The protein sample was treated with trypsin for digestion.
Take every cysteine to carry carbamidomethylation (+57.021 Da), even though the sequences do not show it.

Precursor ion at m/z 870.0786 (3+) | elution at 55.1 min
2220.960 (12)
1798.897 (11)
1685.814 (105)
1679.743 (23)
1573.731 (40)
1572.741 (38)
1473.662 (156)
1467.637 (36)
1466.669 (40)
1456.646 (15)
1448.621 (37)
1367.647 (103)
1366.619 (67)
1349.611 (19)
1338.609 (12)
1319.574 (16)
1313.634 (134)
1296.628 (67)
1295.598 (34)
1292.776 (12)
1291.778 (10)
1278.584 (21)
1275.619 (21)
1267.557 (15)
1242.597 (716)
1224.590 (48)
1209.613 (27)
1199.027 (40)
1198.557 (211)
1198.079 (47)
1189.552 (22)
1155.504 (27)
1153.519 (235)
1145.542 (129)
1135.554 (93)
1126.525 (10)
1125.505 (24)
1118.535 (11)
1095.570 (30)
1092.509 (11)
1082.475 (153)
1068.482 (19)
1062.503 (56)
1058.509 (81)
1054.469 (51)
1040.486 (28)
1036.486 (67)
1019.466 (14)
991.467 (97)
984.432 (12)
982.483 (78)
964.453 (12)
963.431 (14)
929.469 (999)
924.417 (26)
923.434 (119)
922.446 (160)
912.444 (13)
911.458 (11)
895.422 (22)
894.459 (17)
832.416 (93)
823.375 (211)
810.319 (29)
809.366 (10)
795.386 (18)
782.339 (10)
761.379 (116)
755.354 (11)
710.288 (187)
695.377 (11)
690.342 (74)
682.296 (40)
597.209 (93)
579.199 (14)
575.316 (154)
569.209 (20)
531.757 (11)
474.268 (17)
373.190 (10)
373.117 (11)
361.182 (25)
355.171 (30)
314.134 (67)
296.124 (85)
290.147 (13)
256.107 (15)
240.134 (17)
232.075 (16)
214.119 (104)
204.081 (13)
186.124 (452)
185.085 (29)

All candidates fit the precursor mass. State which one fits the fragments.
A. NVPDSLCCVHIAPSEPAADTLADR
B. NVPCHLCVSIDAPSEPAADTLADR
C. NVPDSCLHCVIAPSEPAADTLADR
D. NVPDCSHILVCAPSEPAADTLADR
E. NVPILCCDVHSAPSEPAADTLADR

Which one? D, NVPDCSHILVCAPSEPAADTLADR.

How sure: 0.99
Peak annotations:
- y2, 290.147
- y3, 361.182
- y4, 474.268
- y5, 575.316
- y6, 690.342
- y7, 761.379
- y8, 832.416
- y9, 929.469
- y10, 1058.509
- y11, 1145.542
- y12, 1242.597
- y13, 1313.634
- y14, 1473.662
- y15, 1572.741
- y16, 1685.814
- y17, 1798.897
- b2, 214.119
- b7, 810.319
- b9, 1036.486
- b10, 1135.554
- b11, 1295.598
- b12, 1366.619
- b15, 1679.743
- b17 2+, 924.417
- y9-H2O, 911.458
- y9-NH3, 912.444
- y12-H2O, 1224.590
- y14-NH3, 1456.646
- y22-NH3 2+, 1189.552
- b9-NH3, 1019.466
- b10-NH3, 1118.535
- a2, 186.124
- internal CA-CO, 204.081
- internal CA, 232.075
- internal PAA, 240.134
- internal PSE-H2O, 296.124
- internal PSE, 314.134
- internal PDC, 373.117
- internal PDCSH, 597.209
- internal PDCSHI, 710.288
- y15 iso1, 1573.731
Probable second peptide in the scan: WSVASNLGTENTYGIK, charge 2, m/z 870.43; its peaks: b3 373.190, y6 695.377, y9 982.483, y10 1095.570, y11 1209.613